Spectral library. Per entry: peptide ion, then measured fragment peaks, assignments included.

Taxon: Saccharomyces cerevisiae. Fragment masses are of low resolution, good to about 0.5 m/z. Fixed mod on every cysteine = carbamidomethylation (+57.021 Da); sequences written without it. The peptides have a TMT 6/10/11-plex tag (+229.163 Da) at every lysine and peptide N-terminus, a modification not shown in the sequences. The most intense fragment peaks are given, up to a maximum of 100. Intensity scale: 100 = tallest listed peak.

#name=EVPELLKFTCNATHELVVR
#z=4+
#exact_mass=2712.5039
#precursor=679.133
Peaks
230.15/8, 359.16/11 (b1), 373.18/6 (y3), 376.73/33 (y6 2+),
413.73/5, 423.31/7, 427.38/10 (y7 2+), 458.17/17 (b2),
459.16/5 (b2 isotope), 463.09/7, 471.29/5, 473.38/7,
486.29/33 (y4), 487.27/6 (y4 isotope), 505.60/9, 519.99/7 (y9 2+),
523.17/6, 584.34/6, 597.65/9, 615.33/57 (y5),
616.42/21 (y5 isotope), 621.22/44, 622.84/7, 625.56/5,
629.59/6, 634.60/100 (b7 2+), 639.78/9 (y14 3+), 643.59/5,
644.43/4, 647.51/7, 649.34/13, 650.41/5,
651.29/6, 652.23/7, 656.38/7, 657.14/6,
658.16/6, 659.25/8, 661.37/12, 663.71/32,
665.24/5, 666.15/5, 668.24/36, 670.69/47,
672.11/5, 684.39/16 (b4), 685.56/10, 691.85/8,
694.52/20, 700.14/9, 701.00/12, 705.83/10,
706.75/6, 707.81/19, 708.41/10, 723.78/6,
730.70/17, 734.22/8, 738.18/20, 743.65/51 (b15 3+),
746.21/7, 749.33/5, 750.33/4, 752.49/53 (y6),
753.49/26 (y6 isotope), 758.48/35 (b9 2+), 772.11/5, 775.43/6,
781.37/34 (b16 3+), 786.19/12, 793.48/5, 797.41/16 (b5),
798.48/11, 805.47/9, 808.31/6, 810.97/6,
814.44/27 (b17 3+), 830.27/11, 835.64/4, 837.61/5,
838.72/18 (b10 2+), 847.40/25 (b18 3+), 853.50/77 (y7), 894.39/12,
895.37/22 (b11 2+), 896.14/25, 902.35/5, 903.10/9,
917.36/7, 924.54/5 (y8), 925.56/5, 931.34/33 (b12 2+),
944.72/24, 959.80/23, 967.82/5, 973.04/28,
981.40/16 (b13 2+), 982.14/27, 1038.54/6 (y9), 1198.57/5 (y10)
Reliability: high

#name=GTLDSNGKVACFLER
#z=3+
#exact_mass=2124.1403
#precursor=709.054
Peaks
230.35/2, 287.15/1, 304.32/1, 376.11/3,
388.22/2 (b2), 400.28/1, 458.26/1, 473.18/1,
486.40/2, 501.25/2, 502.09/1, 564.28/3 (y4),
573.16/3, 594.08/2, 594.90/7, 602.38/3,
603.42/2, 607.19/2, 608.20/1, 612.81/2,
615.18/4, 616.44/80 (b4 or b8 2+), 619.02/1, 626.34/1,
634.16/1, 635.28/1, 643.60/1, 647.06/1,
650.95/2, 652.04/5, 654.82/7 (y9 2+), 655.68/2,
657.14/3, 658.31/3, 659.22/2, 662.85/2,
665.93/14 (b9 2+), 670.84/1, 673.04/5, 677.41/4,
678.82/11, 679.55/2, 680.90/2, 682.10/2,
684.90/1, 687.26/4, 688.05/3, 688.93/3,
689.85/2, 691.00/27, 692.35/2, 693.01/1,
694.32/10, 695.08/5, 697.22/4, 699.15/4,
700.03/7, 701.32/5, 702.24/2, 703.26/16,
723.25/1, 724.37/2 (y5), 726.87/7, 735.92/2,
747.00/7, 755.51/100 (y11 2+), 756.72/2, 767.60/3,
772.62/1, 781.61/10 (b11 2+), 795.43/6 (y6), 798.47/1,
804.17/1, 809.58/1, 813.18/5 (y12 2+), 815.35/5,
817.40/3 (b6), 840.93/3, 846.10/2, 855.30/12 (b12 2+),
869.32/3, 870.19/2, 894.33/4, 897.28/2,
902.81/2, 911.66/18 (b13 2+), 920.13/5 (y14 2+), 939.88/2,
948.70/16, 967.71/1, 968.56/2, 976.37/55 (b14 2+),
984.22/34, 985.01/35, 985.98/55, 987.32/1,
1093.41/1, 1261.48/1, 1262.65/2, 1335.69/3
Reliability: high

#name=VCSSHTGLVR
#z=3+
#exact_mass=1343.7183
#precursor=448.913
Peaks
175.12/1, 332.62/3, 341.73/3 (y6 2+), 377.72/1,
386.66/9, 387.34/1, 391.85/5 (b5-H2O 2+), 400.76/8 (b5 2+),
428.64/7 (y8 2+), 430.91/6, 433.01/7, 434.16/2,
437.17/8, 442.97/100 (precursor-H2O 3+), 444.20/9, 466.76/1,
527.22/1, 536.42/3 (b8 2+), 545.29/13 (y5), 546.21/2 (y5 isotope),
576.22/2, 577.22/1, 585.85/2 (b9 2+), 594.27/1,
645.15/1, 663.32/6 (b4), 664.26/2 (b4 isotope), 682.43/1
Reliability: high

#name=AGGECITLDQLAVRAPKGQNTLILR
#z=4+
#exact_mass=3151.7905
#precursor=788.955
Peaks
301.43/4, 330.16/3 (a2), 357.25/3, 358.20/4 (b2),
415.26/5 (b3), 459.58/7, 507.21/3, 507.81/3,
516.53/4, 544.33/13 (b4), 613.26/8, 655.44/6,
664.18/14, 669.94/100 (y16 3+), 684.81/8 (y10 2+), 685.51/7,
695.40/6, 704.23/18 (b5), 705.21/7 (b5 isotope), 708.19/9 (y17 3+),
709.60/4, 712.68/4, 720.64/13 (y11 2+ or b12-H2O 2+), 741.44/3,
745.74/3, 746.81/7, 747.61/5, 753.83/6,
759.62/4, 773.78/9, 774.84/4, 775.52/3,
777.41/4, 778.47/16, 779.40/6, 798.03/3,
799.05/4, 817.40/15 (b6 or y20 3+), 818.46/3, 839.35/7,
840.46/3, 847.11/7, 848.33/8, 857.30/6,
858.16/5, 865.74/3, 871.02/10, 871.68/5,
875.53/12, 879.07/4, 884.05/41, 885.32/3,
900.50/7, 901.43/8, 913.85/3, 918.33/31 (b7),
919.10/3, 925.60/5, 931.34/5, 940.06/13 (y15 2+),
940.76/11, 945.72/4, 947.04/4, 950.66/5,
951.57/10 (y24 3+), 952.30/10, 953.50/3, 956.20/45 (b23 3+),
969.83/4, 975.33/17, 987.10/5, 988.09/8,
988.89/4, 993.19/10, 993.94/30, 994.85/3,
995.64/11, 999.37/66, 1000.32/26, 1001.00/4,
1004.19/16 (y16 2+), 1004.98/10, 1032.30/5, 1053.01/3,
1053.76/6, 1061.38/9, 1062.00/21 (y17 2+), 1062.77/9,
1109.87/4, 1118.39/20 (y18 2+), 1119.55/5, 1139.13/3,
1146.45/25 (b9), 1147.55/11 (b9 isotope), 1160.32/5, 1168.25/3,
1169.01/6, 1169.64/12, 1274.59/3 (b10), 1411.82/3
Reliability: high

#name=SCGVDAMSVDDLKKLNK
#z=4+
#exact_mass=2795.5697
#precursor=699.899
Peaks
230.19/4, 376.18/5 (y1), 447.20/3, 477.75/47,
481.34/2, 490.30/4 (y2), 510.26/6, 516.10/100 (b3-H2O),
517.05/3 (b3-H2O isotope), 539.09/3, 548.66/5, 554.45/28 (y8 3+),
582.19/2, 587.45/6, 588.57/3, 603.39/5 (y3),
609.66/2, 610.45/3, 616.68/6, 625.26/3,
633.35/4 (b4), 636.86/2, 637.51/4, 638.66/9,
643.86/2, 647.08/2, 659.42/4, 660.14/5,
661.32/4, 662.73/3, 664.17/6, 667.45/4,
668.15/3, 668.95/3, 670.35/3, 672.40/3,
674.09/4, 675.68/3, 677.22/6, 678.15/3,
678.86/8, 679.82/2, 682.08/11, 683.99/24 (b11 2+ or y12 3+),
686.83/7, 687.89/8, 688.70/5, 689.30/5,
690.07/5, 691.08/16, 692.41/2, 694.07/4,
709.20/3, 716.25/6, 722.12/2, 723.02/4,
731.93/3, 732.71/4, 744.43/4, 748.43/12 (b5),
749.45/4 (b5 isotope), 751.41/3, 752.90/2, 763.87/3,
769.82/5, 773.36/4, 774.04/7, 776.01/4,
799.83/3, 807.85/4, 808.56/3, 812.65/2,
813.84/3, 819.36/7 (b6), 820.67/5, 822.15/3,
826.24/4, 827.58/4, 828.70/6, 831.32/24 (y8 2+),
850.38/3, 856.70/7, 861.65/2, 872.36/2,
874.83/10, 875.91/5, 880.72/56 (y9 2+), 881.72/21,
882.82/2, 885.06/2, 924.36/8, 970.47/4,
972.09/5, 989.83/2, 1019.45/3, 1136.49/2 (b9),
1251.47/11 (b10), 1252.51/8 (b10 isotope), 1366.53/3 (b11), 1367.88/4
Reliability: high